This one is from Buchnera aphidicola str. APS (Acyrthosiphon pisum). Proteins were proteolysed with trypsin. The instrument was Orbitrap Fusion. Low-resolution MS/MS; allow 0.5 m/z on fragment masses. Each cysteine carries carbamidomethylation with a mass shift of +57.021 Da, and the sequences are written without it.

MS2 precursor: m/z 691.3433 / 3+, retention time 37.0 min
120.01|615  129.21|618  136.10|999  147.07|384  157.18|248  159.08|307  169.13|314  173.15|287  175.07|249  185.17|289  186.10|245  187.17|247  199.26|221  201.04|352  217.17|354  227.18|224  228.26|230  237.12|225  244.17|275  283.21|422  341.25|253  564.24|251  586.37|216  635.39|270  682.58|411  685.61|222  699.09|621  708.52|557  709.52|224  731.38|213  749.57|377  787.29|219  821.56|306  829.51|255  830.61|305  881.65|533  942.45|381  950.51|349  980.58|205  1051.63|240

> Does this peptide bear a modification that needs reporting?
The answer is no.

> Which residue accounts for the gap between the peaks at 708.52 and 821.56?
The observed gap, 113.04, agrees with the residue mass of leucine or isoleucine (L/I), 113.08.

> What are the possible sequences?
KAAEEGYSNATEIADYLVK [0.99]

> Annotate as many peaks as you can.
y1: 147.07
y6: 708.52
y7: 821.56
y9: 1051.63
b4(2+): 201.04
b6: 586.37
b7: 749.57
y1-H2O: 129.21
y2-H2O: 228.26
y3-H2O: 341.25
b7-H2O: 731.38
y8 or b9: 950.51
precursor-H2O(3+): 685.61
imm Y: 136.10
y6 13C: 709.52

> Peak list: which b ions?
b4, b6 and b7.

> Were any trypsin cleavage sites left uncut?
1, namely after K1.

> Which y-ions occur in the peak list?
y1, y6, y7 and y9.

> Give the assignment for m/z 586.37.
The peak at m/z 586.37 is the ion b6, which here means the first 6 residues (KAAEEG), charge 1+.